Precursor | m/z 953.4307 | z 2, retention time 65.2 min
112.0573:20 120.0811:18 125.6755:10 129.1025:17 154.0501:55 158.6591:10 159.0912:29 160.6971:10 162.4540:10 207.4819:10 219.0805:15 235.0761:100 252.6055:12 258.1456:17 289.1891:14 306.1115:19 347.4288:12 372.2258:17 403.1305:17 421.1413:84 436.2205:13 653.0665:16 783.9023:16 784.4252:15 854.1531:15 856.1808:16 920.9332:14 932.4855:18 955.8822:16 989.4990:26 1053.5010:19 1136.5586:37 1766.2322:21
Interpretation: SM[+15.9949]ADVWFGGGLDAFM[+15.9949]AAK, probability 90%
Modified residues: oxidation on M2 and oxidation on M15
Chemical formula: C85H124N20O26S2
Monoisotopic mass: 1904.8437 Da
Mass error: +1.6 ppm
Share of listed intensity explained: 52%
Bonds covered: 6 of 17
Protein match: ABC transporter periplasmic substrate-binding protein (TPE_0248, S6A7V5)
Stretches of unproven order: S1-M2, V5-F7, G8-F14, A16-K18
Ion assignments: imm(F) at 120.0811, y1-H2O at 129.1025, imm(W) at 159.0912, internal M[+15.9949]A at 219.0805, b2 at 235.0761, y3 at 289.1891, b3 at 306.1115, y4-CH4SO at 372.2258, b4-H2O at 403.1305, b4 at 421.1413, y4 at 436.2205, y10-CH4SO at 932.4855, y11 at 1053.5010

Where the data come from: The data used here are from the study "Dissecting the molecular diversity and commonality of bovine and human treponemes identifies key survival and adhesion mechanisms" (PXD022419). Sample details: organism: Treponema pedis; material: cell pellet. Peptides were produced with trypsin as the protease. The measurements were made on Q Exactive.